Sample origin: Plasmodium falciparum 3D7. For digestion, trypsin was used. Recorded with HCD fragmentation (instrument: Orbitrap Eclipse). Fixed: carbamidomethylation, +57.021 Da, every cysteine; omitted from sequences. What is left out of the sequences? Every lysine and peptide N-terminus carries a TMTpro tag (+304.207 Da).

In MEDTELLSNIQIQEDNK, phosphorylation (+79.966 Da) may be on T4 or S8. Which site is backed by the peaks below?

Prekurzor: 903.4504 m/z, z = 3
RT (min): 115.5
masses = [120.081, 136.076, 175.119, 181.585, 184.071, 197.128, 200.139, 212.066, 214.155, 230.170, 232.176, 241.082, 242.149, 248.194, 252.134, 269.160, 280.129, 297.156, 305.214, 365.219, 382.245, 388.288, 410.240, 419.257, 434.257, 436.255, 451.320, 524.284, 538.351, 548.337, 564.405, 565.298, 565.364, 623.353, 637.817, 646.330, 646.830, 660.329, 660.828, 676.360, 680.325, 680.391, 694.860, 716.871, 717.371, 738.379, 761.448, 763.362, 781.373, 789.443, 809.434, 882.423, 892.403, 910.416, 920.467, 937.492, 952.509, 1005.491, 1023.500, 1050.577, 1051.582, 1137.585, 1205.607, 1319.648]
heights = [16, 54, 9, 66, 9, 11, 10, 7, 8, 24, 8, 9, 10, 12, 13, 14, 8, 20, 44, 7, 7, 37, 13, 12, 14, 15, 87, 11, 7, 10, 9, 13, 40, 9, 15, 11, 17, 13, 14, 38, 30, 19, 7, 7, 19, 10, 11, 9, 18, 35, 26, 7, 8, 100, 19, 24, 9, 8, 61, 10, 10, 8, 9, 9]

On the basis of b4 at 781.373, b5 at 910.416 and b6 at 1023.500, the site that fits is S8, not T4. It is on S8, making the peptide MEDTELLS[Phospho]NIQIQEDNK.

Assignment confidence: 0.99
Fragment matches:
m/z 451.320: y1
m/z 565.364: y2
m/z 680.391: y3
m/z 809.434: y4
m/z 937.492: y5
m/z 1050.577: y6
m/z 436.255: b1
m/z 565.298: b2
m/z 680.325: b3
m/z 781.373: b4
m/z 910.416: b5
m/z 1023.500: b6
m/z 548.337: y2-NH3
m/z 920.467: y5-NH3
m/z 763.362: b4-H2O
m/z 892.403: b5-H2O
m/z 1005.491: b6-H2O
m/z 1205.607: b8-H3PO4
m/z 1319.648: b9-H3PO4
m/z 882.423: a5
m/z 214.155: int IQ-CO
m/z 242.149: int IQ
m/z 305.214: tag ion
m/z 1051.582: y6+i